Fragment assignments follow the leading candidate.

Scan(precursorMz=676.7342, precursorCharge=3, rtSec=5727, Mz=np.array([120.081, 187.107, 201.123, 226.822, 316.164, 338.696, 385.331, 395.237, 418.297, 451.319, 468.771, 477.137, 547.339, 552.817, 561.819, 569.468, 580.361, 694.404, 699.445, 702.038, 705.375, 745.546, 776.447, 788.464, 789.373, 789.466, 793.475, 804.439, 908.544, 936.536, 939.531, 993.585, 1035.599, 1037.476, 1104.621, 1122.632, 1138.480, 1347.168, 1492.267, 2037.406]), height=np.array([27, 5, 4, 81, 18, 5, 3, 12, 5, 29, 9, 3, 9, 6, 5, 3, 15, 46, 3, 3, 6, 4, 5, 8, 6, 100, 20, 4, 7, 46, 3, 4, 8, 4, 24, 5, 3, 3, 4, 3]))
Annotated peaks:
y(1): 451.319
y(2): 580.361
y(3): 694.404
y(4): 793.475
y(6): 993.585
b(1): 418.297
b(2): 547.339
b(4): 789.466
b(5): 936.536
b(6): 1035.599
b(7): 1122.632
y(4)-NH3: 776.447
b(7)-H2O: 1104.621
a(5): 908.544
internal VS: 187.107
internal SL: 201.123
F immonium: 120.081
Best hit: (+304.21)-LEELFVSLVNEK(+304.21)
Conf.: confident
Could also be: none found
Modified residues: a TMTpro tag on the N-terminus and a TMTpro tag on K12 | Elemental formula: C81[13C]14H156N16[15N]4O27 | Monoisotopic mass: 2027.1800 Da | Precursor mass error: +0.4 ppm | Matched intensity: 64% | Residues whose order the peaks leave open: E3-L4

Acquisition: Digestion protease: trypsin. Spectra were acquired on Orbitrap Fusion Lumos.